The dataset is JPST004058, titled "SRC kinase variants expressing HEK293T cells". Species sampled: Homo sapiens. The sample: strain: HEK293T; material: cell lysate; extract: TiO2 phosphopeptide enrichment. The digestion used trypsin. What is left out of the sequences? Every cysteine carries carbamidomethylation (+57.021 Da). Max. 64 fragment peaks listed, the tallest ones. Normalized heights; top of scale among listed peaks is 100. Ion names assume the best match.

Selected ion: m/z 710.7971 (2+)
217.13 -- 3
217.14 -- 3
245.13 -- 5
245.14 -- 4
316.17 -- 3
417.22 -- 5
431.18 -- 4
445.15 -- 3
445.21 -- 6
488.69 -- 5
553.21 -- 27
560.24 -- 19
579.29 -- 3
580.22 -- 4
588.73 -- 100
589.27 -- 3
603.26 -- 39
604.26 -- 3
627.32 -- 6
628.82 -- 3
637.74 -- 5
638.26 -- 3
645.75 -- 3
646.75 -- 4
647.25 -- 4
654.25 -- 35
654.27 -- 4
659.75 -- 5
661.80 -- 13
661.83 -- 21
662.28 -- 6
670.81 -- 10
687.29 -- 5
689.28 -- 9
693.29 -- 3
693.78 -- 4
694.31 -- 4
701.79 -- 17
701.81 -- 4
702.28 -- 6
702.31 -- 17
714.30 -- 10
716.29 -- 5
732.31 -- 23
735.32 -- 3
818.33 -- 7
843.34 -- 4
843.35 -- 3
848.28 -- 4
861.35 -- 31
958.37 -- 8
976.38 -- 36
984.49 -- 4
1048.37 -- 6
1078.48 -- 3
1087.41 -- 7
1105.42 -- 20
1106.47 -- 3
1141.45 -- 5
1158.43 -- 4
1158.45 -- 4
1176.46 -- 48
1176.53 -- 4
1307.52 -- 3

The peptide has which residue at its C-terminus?
Lysine, K.

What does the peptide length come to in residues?
It contains 11 residues.

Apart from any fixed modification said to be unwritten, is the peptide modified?
Yes. Modification list: phosphorylation on Y9.

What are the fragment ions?
603.26 -> y4 | 732.31 -> y5 | 861.35 -> y6 | 431.18 -> y6++ | 976.38 -> y7 | 488.69 -> y7++ | 1105.42 -> y8 | 553.21 -> y8++ | 1176.46 -> y9 | 588.73 -> y9++ | 654.25 -> y10++ | 245.13 -> b2 | 316.17 -> b3 | 445.21 -> b4 | 560.24 -> b5 | 689.28 -> b6 | 818.33 -> b7 | 637.74 -> b10++ | 714.30 -> y5-H2O | 843.34 -> y6-H2O | 958.37 -> y7-H2O | 1087.41 -> y8-H2O | 1158.45 -> y9-H2O | 580.22 -> y9-NH3++ | 645.75 -> y10-NH3++ | 417.22 -> a4 | 661.80 -> parent-H3PO4++ | 701.79 -> parent-H2O++ | 702.28 -> parent-NH3++ | 445.15 -> int AEDE

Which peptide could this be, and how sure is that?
{"LMAEDEEGY(ph)RK": "confident"}

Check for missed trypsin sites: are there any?
1, namely after R10.

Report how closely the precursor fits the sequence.
The theoretical m/z is 710.7943, which gives an error of +3.9 ppm.

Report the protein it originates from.
SWI/SNF-related matrix-associated actin-dependent regulator of chromatin subfamily A member 2 (SMARCA2, P51531), residues 506 to 516 (shared; other genes: 1).

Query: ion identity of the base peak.
The signal at m/z 588.73 is annotated y9++: the last 9 residues (AEDEEGYRK), charge 2+.